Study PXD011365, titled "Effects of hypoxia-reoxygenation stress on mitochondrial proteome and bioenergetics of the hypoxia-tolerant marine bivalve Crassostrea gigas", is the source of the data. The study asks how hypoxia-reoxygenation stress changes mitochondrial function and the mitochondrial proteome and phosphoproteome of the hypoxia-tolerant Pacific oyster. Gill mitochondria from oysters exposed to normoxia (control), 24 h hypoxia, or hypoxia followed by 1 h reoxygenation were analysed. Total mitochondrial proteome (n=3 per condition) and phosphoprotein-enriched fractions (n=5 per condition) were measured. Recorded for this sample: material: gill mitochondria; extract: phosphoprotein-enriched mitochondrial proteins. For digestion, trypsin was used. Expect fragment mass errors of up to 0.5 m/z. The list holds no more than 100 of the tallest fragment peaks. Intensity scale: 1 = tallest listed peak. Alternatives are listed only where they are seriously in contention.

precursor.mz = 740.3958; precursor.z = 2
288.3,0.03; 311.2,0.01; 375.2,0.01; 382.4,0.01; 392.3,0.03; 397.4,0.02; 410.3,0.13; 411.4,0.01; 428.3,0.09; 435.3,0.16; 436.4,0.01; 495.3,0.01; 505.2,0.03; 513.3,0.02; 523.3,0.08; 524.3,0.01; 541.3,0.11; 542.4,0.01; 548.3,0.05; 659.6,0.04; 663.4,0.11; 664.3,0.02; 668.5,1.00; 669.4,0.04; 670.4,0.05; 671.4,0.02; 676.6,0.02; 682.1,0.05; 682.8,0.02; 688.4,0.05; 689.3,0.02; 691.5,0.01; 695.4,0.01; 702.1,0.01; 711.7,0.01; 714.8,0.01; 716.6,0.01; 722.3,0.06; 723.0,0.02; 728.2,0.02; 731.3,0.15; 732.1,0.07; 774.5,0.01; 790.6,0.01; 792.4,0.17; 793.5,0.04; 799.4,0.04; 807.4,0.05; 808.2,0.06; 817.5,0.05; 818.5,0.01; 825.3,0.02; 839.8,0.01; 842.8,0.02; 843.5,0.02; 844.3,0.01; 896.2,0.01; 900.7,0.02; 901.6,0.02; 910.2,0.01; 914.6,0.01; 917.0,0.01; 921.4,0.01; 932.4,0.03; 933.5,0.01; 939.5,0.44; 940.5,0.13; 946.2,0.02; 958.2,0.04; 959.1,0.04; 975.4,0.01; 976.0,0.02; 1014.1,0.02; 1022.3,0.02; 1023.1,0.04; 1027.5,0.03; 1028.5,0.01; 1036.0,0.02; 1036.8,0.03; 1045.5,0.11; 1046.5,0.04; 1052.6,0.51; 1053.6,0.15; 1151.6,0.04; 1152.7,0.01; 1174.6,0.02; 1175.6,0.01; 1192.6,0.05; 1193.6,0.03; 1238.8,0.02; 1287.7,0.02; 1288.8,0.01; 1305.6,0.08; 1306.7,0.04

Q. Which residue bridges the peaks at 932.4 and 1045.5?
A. Delta = 113.1; match: leucine or isoleucine (L/I) (residue mass 113.1).

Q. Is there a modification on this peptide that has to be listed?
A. None.

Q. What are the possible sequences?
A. GSPSVIFEDIFIR (near certain)

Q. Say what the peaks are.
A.
* 288.3 = y2+
* 410.3 = b5-H2O+
* 411.4 = b5-H2O+ isotope
* 428.3 = b5+
* 435.3 = y3+
* 436.4 = y3+ isotope
* 523.3 = b6-H2O+
* 524.3 = b6-H2O+ isotope
* 541.3 = b6+
* 542.4 = b6+ isotope
* 548.3 = y4+
* 663.4 = y5+
* 664.3 = y5+ isotope
* 668.5 = y11++
* 670.4 = b7-H2O+
* 671.4 = b7-H2O+ isotope
* 688.4 = b7+
* 689.3 = b7+ isotope
* 731.3 = precursor-H2O++
* 792.4 = y6+
* 793.5 = y6+ isotope
* 799.4 = b8-H2O+
* 817.5 = b8+
* 818.5 = b8+ isotope
* 932.4 = b9+
* 933.5 = b9+ isotope
* 939.5 = y7+
* 940.5 = y7+ isotope
* 1027.5 = b10-H2O+
* 1028.5 = b10-H2O+ isotope
* 1045.5 = b10+
* 1046.5 = b10+ isotope
* 1052.6 = y8+
* 1053.6 = y8+ isotope
* 1151.6 = y9+
* 1152.7 = y9+ isotope
* 1192.6 = b11+
* 1193.6 = b11+ isotope
* 1305.6 = b12+
* 1306.7 = b12+ isotope

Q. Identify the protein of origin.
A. Uncharacterized protein (A0A8W8IAR9), residues 75 to 87.

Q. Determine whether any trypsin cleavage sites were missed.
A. No, none.

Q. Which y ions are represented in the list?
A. y2, y3, y4, y5, y6, y7, y8, y9 and y11.

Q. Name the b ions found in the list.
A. b5, b6, b7, b8, b9, b10, b11 and b12.